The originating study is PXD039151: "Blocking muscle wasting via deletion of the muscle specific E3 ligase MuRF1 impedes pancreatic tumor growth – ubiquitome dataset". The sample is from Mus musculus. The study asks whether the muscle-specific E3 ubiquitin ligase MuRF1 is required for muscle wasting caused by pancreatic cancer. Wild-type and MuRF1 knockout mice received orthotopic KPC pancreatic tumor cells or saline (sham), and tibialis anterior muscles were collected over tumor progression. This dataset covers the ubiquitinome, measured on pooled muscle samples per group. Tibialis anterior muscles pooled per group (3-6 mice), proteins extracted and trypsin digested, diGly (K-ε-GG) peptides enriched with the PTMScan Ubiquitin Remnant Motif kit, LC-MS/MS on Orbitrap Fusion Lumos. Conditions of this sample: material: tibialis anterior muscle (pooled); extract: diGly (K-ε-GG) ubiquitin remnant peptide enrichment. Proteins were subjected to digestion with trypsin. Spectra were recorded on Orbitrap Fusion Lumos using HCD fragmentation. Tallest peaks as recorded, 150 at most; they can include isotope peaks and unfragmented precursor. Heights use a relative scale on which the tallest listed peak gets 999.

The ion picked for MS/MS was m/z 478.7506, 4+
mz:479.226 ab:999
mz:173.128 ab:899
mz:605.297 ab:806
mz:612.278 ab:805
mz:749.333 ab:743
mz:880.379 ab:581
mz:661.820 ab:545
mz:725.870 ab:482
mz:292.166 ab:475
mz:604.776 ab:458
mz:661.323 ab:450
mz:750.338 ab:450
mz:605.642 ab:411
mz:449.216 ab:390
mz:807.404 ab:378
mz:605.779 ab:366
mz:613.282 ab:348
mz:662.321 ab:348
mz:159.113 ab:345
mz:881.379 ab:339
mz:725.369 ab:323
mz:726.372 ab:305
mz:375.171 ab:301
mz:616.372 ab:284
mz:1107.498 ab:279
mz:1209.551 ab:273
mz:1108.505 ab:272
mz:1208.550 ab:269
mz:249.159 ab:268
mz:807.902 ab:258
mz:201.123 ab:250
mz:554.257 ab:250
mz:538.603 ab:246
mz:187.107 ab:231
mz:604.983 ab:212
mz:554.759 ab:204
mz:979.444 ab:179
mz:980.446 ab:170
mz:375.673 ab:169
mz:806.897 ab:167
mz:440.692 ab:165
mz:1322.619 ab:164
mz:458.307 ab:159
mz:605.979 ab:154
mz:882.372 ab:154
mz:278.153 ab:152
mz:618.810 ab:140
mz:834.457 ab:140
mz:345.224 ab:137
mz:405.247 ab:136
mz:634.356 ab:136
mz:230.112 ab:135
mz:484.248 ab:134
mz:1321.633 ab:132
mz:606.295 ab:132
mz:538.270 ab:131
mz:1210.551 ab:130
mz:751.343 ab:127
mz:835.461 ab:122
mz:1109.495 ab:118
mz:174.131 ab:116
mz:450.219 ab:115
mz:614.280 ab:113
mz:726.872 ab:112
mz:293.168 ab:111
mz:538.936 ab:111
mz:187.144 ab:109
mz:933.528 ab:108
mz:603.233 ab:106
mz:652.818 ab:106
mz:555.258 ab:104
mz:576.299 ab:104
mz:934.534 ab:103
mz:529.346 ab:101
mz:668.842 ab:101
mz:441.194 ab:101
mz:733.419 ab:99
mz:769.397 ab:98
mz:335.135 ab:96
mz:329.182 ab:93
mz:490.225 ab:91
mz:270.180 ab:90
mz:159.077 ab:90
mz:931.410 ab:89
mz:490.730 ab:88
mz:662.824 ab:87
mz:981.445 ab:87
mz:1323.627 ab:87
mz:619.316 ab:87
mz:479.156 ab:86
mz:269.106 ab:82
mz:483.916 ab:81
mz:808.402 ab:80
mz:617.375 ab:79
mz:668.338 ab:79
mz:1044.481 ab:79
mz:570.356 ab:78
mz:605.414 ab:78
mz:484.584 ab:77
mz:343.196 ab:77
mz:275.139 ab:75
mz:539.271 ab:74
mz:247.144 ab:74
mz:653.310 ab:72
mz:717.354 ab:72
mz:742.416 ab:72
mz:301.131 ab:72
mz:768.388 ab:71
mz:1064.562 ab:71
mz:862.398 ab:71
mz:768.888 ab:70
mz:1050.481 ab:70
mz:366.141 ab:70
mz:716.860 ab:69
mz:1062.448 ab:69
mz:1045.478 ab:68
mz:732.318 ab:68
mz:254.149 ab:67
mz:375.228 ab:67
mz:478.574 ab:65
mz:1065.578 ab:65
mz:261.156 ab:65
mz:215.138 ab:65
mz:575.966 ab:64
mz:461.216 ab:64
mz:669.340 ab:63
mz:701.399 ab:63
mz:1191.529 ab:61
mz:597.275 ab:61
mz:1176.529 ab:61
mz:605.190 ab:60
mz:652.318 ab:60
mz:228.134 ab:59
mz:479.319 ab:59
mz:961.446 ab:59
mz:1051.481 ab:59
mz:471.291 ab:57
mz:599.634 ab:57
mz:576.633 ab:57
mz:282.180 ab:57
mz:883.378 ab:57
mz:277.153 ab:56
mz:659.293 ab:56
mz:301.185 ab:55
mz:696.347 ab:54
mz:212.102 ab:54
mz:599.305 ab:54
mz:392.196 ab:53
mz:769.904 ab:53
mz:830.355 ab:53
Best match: VSIYKLTGAVMHYGNMK (99%)
Formula: C86H138N22O23S2
Calculated mass: 1910.9747 Da
Mass error: -0.7 ppm
Cleavages seen: 15 of 16
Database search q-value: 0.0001
Observed mass: 1910.973 Da
Residues whose order the peaks leave open: M16-K17
Ion assignments: 173.128 -> int. SI-CO; 612.278 -> y5; 749.333 -> y6; 880.379 -> y7; 661.820 -> y12++ 13C; 725.870 -> y13++ 13C; 292.166 -> int. YK; 604.776 -> y11++; 661.323 -> y12++; 750.338 -> y6 13C; 449.216 -> y4; 613.282 -> y5 13C; 662.321 -> y12++ 13C2; 159.113 -> a2; 881.379 -> y7 13C; 725.369 -> y13++; 726.372 -> y13++ 13C2; 375.171 -> y6++; 1107.498 -> y10; 1209.551 -> y11 13C; 1108.505 -> y10 13C; 1208.550 -> y11; 249.159 -> int. IY-CO; 201.123 -> int. SI; 554.257 -> y10++; 538.603 -> y14+++ 13C; 187.107 -> b2; 604.983 -> y16+++; 554.759 -> y10++ 13C; 979.444 -> y8; 980.446 -> y8 13C; 375.673 -> y6++ 13C; 806.897 -> y14++; 440.692 -> y7++; 278.153 -> y2; 405.247 -> int. IYK; 230.112 -> int. TGA; 484.248 -> y13+++ 13C; 1321.633 -> y12; 538.270 -> y14+++; 1210.551 -> y11 13C2; 751.343 -> y6 13C2; 174.131 -> int. SI-CO 13C; 450.219 -> y4 13C; 614.280 -> y5 13C2; 726.872 -> y13++ 13C3; 293.168 -> int. YK 13C; 538.936 -> y14+++ 13C2; 187.144 -> int. LT-CO; 933.528 -> b9; 652.818 -> y12-NH3++; 555.258 -> y10++ 13C2; 576.299 -> y15+++ 13C; 934.534 -> b9 13C; 441.194 -> y7++ 13C; 335.135 -> int. YGN; 329.182 -> int. TGAV; 490.225 -> y8++; 159.077 -> int. TG; 490.730 -> y8++ 13C; 662.824 -> y12++ 13C3; 981.445 -> y8 13C2; 269.106 -> int. MH; 483.916 -> y13+++; 484.584 -> y13+++ 13C2; 343.196 -> int. LTGA; 539.271 -> y14+++ 13C3; 301.131 -> int. HY; 1050.481 -> y9; 716.860 -> y13-NH3++; 732.318 -> y6-NH3; 215.138 -> int. LT; 575.966 -> y15+++; 1191.529 -> y11-NH3; 652.318 -> y12-H2O++; 228.134 -> int. GAV; 1051.481 -> y9 13C; 576.633 -> y15+++ 13C2; 282.180 -> b3-H2O; 277.153 -> int. IY; 212.102 -> int. TGA-H2O; 392.196 -> y3